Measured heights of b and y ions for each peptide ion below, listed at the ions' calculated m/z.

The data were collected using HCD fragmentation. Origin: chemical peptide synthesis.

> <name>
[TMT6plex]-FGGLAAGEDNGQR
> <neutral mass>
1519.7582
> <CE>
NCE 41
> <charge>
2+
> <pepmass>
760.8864
# mass  I(rel)  label
1218.595  0.02  b11
1161.574  0.03  b10
1144.534  0.11  y12
1087.513  0.03  y11
1047.531  0.12  b9
1030.491  0.02  y10
932.504  0.07  b8
917.407  0.07  y9
846.370  0.07  y8
803.461  0.10  b7
775.333  0.05  y7
746.440  0.17  b6
675.403  0.35  b5
604.366  0.39  b4
589.269  0.22  y5
491.282  0.33  b3
474.242  1.00  y4
434.260  0.13  b2
377.239  0.17  b1
360.199  0.10  y3
303.178  0.04  y2
175.119  0.58  y1

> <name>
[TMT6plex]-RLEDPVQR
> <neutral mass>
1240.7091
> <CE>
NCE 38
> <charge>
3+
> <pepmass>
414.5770
# mass  I(rel)  label
743.425  0.03  b4
628.398  0.02  b3
614.326  0.02  y5
534.306  0.01  b7++
499.299  0.66  y4
470.277  0.05  b6++
420.742  0.12  b5++
402.246  0.08  y3
372.216  1.00  b4++
314.703  0.27  b3++
303.178  0.09  y2
250.181  0.02  b2++
250.153  0.06  y4++
193.639  0.07  b1++
175.119  0.21  y1

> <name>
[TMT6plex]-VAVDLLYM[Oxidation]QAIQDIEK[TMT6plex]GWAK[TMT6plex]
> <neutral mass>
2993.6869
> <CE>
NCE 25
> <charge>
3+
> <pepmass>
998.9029
# mass  I(rel)  label
1705.903  0.14  b13
1333.735  0.43  y19++
1310.216  0.43  b19++
1298.216  0.14  y18++
1274.698  0.29  b18++
1248.682  0.29  y17++
1191.169  1.00  y16++
1181.658  0.29  b17++
1153.148  0.43  b16++
1150.638  0.14  b8
1134.627  0.29  y15++
1078.085  0.43  y14++
1003.603  0.29  b7
996.553  0.14  y13++
859.006  0.14  y11++
840.539  0.43  b6
823.488  0.14  y10++
766.945  0.14  y9++
727.455  0.14  b5
702.916  0.14  y8++
690.414  0.43  y4
645.403  1.00  y7++
614.371  0.71  b4
524.339  0.43  y5++
499.344  0.29  b3
447.313  0.29  y2
400.276  0.14  b2
376.276  0.43  y1
329.239  0.43  b1

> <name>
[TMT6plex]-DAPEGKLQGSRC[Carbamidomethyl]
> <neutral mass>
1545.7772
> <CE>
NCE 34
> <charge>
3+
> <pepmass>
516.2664
# mass  I(rel)  label
827.446  0.22  b6
720.346  0.96  y6
699.351  0.83  b5
642.330  0.79  b4
607.262  1.00  y5
513.287  0.11  b3
479.203  0.80  y4
470.769  0.47  b7++
453.235  0.19  y8++
424.724  0.07  y7++
422.182  0.07  y3
416.234  0.84  b2
414.227  0.05  b6++
345.197  0.46  b1
179.048  0.47  y1

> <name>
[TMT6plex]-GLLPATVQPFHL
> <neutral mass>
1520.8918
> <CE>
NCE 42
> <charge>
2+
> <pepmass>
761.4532
# mass  I(rel)  label
1009.624  0.10  b8
881.566  0.11  b7
782.497  0.32  b6
681.450  0.23  b5
610.413  0.03  b4
513.360  1.00  b3
513.282  0.09  y4
416.229  0.07  y3
400.276  0.66  b2
287.192  0.18  b1
269.161  0.73  y2

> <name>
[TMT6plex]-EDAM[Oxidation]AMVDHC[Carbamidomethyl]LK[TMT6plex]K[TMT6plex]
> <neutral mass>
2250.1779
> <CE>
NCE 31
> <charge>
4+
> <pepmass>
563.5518
# mass  I(rel)  label
1108.485  0.10  b8
1006.648  0.02  y4
993.458  0.03  b7
938.462  0.03  b12++
894.390  0.17  b6
780.444  0.17  y9++
763.349  0.43  b5
744.925  0.21  y8++
692.312  0.22  b4
679.405  0.73  y7++
629.871  1.00  y6++
625.977  0.02  b12+++
623.276  0.03  b9++
593.322  0.04  y11+++
572.357  0.77  y5++
545.277  0.28  b3
520.632  0.10  y9+++
503.828  0.66  y4++
496.953  0.09  y8+++
474.240  0.10  b2
453.272  0.13  y7+++
423.812  0.25  y3++
420.250  0.14  y6+++
381.907  0.42  y5+++
376.276  0.18  y1
367.270  0.08  y2++
359.213  0.02  b1

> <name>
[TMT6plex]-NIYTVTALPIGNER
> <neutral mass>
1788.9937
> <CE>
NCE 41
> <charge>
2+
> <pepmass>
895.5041
# mass  I(rel)  label
1446.795  0.02  y13
1333.711  0.05  y12
1170.648  0.05  y11
1105.646  0.02  b8
1069.600  0.04  y10
992.561  0.05  b7
970.532  0.06  y9
921.524  0.08  b6
869.484  0.05  y8
820.477  0.08  b5
798.447  0.04  y7
721.408  0.21  b4
685.363  0.18  y6
667.359  0.02  y12++
620.361  0.24  b3
588.310  0.02  y5
475.226  0.09  y4
457.297  0.36  b2
418.204  0.03  y3
344.213  1.00  b1
304.162  0.05  y2
175.119  0.32  y1

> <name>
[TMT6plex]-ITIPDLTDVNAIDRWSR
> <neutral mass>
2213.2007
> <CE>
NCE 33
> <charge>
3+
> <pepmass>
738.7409
# mass  I(rel)  label
1610.884  0.07  b13
1197.693  0.01  b9
1116.591  0.02  y9
1098.624  0.20  b8
1020.552  0.08  b16++
1017.522  0.01  y8
983.597  0.02  b7
977.036  0.01  b15++
936.484  0.22  y16++
885.960  0.05  y15++
883.996  0.03  b14++
882.550  0.06  b6
829.418  0.25  y14++
780.892  0.01  y13++
769.466  0.41  b5
723.378  0.64  y12++
719.358  0.02  y5
666.836  0.02  y11++
616.313  0.03  y10++
604.331  0.06  y4
558.799  0.86  y9++
557.386  0.39  b3
509.265  0.03  y8++
452.243  0.03  y7++
448.230  0.05  y3
444.302  0.17  b2
416.725  0.01  y6++
360.183  0.01  y5++
343.254  0.21  b1
302.669  1.00  y4++
262.151  0.03  y2
175.119  0.17  y1

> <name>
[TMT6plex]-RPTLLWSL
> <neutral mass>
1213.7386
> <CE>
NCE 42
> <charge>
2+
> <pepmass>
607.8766
# mass  I(rel)  label
996.619  0.05  b6
810.540  0.53  b5
697.456  0.47  b4
584.372  0.09  b3
542.329  0.14  b7++
498.813  0.34  b6++
405.774  1.00  b5++
405.213  0.04  y3
386.271  0.55  b1
349.232  0.66  b4++
219.134  0.57  y2
132.102  0.41  y1

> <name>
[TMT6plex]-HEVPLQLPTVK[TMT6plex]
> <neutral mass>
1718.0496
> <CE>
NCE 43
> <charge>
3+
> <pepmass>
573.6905
# mass  I(rel)  label
933.536  0.06  b6
805.477  0.17  b5
786.529  0.04  y5
692.393  0.06  b4
673.445  0.53  y4
595.340  1.00  b3
576.392  0.33  y3
496.272  0.84  b2
475.344  0.38  y2
467.271  0.02  b6++
403.242  0.04  b5++
376.276  0.54  y1
367.229  0.27  b1
346.700  0.18  b4++
337.226  0.12  y4++
298.174  0.23  b3++
248.639  0.06  b2++

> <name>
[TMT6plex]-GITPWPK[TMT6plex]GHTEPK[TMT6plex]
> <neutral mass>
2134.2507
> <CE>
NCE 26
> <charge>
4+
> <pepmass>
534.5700
# mass  I(rel)  label
784.456  0.17  b5
716.927  0.17  b9++
703.419  0.33  y4
676.409  0.67  y8++
602.371  0.17  y3
554.984  1.00  b11+++
511.970  0.33  b10+++
501.323  0.33  b3
478.287  0.33  b9+++
473.328  1.00  y2
451.275  0.33  y8+++
376.276  0.33  y1
237.168  0.17  y2++

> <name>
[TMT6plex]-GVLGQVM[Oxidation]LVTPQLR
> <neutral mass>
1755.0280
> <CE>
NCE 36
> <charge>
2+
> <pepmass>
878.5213
# mass  I(rel)  label
1370.782  0.03  y12
1257.698  0.07  y11
1243.728  0.08  b10
1200.677  0.02  y10
1142.681  0.08  b9
1072.618  0.04  y9
1043.612  0.09  b8
930.528  0.10  b7
826.515  0.20  y7
783.493  0.50  b6
713.430  0.19  y6
684.424  0.66  b5
614.362  0.35  y5
556.366  0.25  b4
513.314  0.66  y4
499.344  0.62  b3
386.260  1.00  b2
288.203  0.09  y2
287.192  0.40  b1
175.119  0.48  y1

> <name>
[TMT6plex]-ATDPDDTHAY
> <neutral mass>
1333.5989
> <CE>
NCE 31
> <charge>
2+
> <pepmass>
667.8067
# mass  I(rel)  label
1082.495  0.02  b8
945.436  1.00  b7
844.389  0.62  b6
818.332  0.20  y7
729.362  0.17  b5
577.270  0.39  b9++
541.751  0.62  b8++
517.282  0.74  b3
491.225  0.10  y4
402.255  0.03  b2
390.177  0.14  y3
301.207  0.04  b1
253.118  0.02  y2
182.081  0.03  y1

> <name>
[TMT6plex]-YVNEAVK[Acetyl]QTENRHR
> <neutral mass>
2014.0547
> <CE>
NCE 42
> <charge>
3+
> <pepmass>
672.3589
# mass  I(rel)  label
1110.576  0.03  y8
1075.599  0.04  b7
920.979  0.04  b13++
905.493  0.19  b6
852.449  0.07  b12++
812.412  0.08  y6
811.922  0.06  y13++
806.425  0.46  b5
762.387  0.06  y12++
735.387  0.58  b4
640.845  0.10  y10++
606.345  0.36  b3
582.322  0.04  y4
555.792  0.04  y8++
492.302  0.24  b2
468.279  0.02  y3
393.234  0.34  b1
312.178  0.22  y2
291.665  0.12  y4++
175.119  1.00  y1